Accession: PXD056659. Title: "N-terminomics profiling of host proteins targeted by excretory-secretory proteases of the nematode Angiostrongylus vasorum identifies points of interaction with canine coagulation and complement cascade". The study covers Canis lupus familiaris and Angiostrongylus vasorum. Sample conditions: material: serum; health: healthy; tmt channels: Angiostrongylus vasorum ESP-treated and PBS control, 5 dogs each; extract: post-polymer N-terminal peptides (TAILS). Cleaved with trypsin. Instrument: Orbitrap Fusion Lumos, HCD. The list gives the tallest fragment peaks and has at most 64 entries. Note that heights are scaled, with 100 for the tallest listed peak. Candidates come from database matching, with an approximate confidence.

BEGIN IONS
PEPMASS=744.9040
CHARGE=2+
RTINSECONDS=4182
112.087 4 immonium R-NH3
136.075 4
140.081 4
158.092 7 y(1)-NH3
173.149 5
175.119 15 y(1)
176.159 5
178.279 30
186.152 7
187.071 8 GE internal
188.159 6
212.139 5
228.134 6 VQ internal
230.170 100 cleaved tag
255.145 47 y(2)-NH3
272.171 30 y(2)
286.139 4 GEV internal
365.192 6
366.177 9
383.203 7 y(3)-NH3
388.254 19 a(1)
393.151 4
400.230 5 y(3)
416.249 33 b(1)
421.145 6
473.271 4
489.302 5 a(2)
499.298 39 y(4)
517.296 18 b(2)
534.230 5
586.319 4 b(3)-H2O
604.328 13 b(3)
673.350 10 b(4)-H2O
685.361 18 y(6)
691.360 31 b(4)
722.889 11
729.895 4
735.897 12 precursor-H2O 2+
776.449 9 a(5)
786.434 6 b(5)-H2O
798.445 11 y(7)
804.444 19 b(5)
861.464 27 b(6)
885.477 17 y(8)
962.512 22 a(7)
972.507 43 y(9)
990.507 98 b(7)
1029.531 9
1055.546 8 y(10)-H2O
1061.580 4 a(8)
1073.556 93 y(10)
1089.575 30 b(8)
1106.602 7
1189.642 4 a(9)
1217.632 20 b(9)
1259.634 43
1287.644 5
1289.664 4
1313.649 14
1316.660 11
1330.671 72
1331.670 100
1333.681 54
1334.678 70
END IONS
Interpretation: [TMT6plex]-WTSSIGEVQPR
Reliability: 99%
Other candidates: -
Modifications: a TMT 6/10/11-plex tag on the N-terminus; Chemical formula: C63[13C]4H106N17[15N]O20; Cleavages seen: 10 of 10; From protein: Prothrombin (F2, A0A8C0SEK6); Location: 525-535; Measured neutral mass: 1487.793 Da; Termini: one end was not made by the enzyme; Residues whose order the peaks leave open: none